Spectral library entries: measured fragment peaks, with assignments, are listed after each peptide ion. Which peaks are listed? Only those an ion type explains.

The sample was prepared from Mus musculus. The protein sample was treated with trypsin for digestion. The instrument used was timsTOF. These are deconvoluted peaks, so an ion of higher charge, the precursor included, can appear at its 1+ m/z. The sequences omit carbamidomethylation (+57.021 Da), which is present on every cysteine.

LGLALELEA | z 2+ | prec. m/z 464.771
84.045   0.16 (imm. E-H2O)
86.097   1.00 (imm. L/I)
90.056   0.22 (y(1))
102.056   0.30 (imm. E)
143.118   0.05 (a(2))
171.113   0.04 (b(2))
201.087   0.26 (y(2)-H2O)
242.150   0.07 (internal-GLA)
284.197   0.05 (b(3))
314.172   0.03 (y(3)-H2O)
327.240   0.04 (a(4))
355.234   0.07 (b(4))
440.325   0.02 (a(5))
468.321   0.02 (b(5))
597.362   0.05 (b(6))
Confidence: high